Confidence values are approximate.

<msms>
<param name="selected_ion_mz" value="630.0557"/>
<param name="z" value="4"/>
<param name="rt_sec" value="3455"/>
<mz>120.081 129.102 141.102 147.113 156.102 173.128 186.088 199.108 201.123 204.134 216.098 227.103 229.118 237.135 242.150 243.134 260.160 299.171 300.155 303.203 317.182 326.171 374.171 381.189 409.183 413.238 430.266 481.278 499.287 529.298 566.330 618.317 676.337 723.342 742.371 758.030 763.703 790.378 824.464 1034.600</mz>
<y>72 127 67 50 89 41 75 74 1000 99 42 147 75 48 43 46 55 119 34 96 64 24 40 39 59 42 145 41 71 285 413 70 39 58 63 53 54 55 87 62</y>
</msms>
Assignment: DIGDVHTNVKPEFFQNM[Oxidation]PEVGK - 0.90
Elemental formula: C111H169N29O36S
Calculated mass: 2516.2006 Da
Mass error: -2.7 ppm
Explained intensity: 57%
Protein match: Cytochrome C (THSYN_19160, A0A2K8UB89)
Position in protein: 88-109
Taxon: Candidatus Thiodictyon
Measured neutral mass: 2516.194 Da
Residues the ladder does not order: D1-I2, G3-Q15, P18-E19
Assigned peaks: a2 (201.12); y5 (529.30); int. PE (227.10); y1-18 (129.10); y2 (204.13); y3 (303.20); b2 (229.12); int. PE-28 (199.11); F immonium (120.08); int. GDVH (409.18); y7 (790.38); y20^3 (763.70); y1 (147.11); int. VH (237.14); int. TN (216.10); int. PEF (374.17); y6 (676.34); int. PEV (326.17)

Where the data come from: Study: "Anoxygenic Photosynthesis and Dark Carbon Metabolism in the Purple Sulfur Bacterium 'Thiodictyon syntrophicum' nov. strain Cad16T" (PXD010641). The sample derives from Candidatus Thiodictyon syntrophicum str. Cad16. Experimental condition: strain: Cad16T; genome: GCA_002813775.1; material: cells from in situ dialysis bag culture; medium: autotrophic Pfennig's medium II; setting: Lake Cadagno chemocline, in situ. Enzyme used for proteolysis: trypsin. How were the spectra acquired? On Q Exactive, using HCD.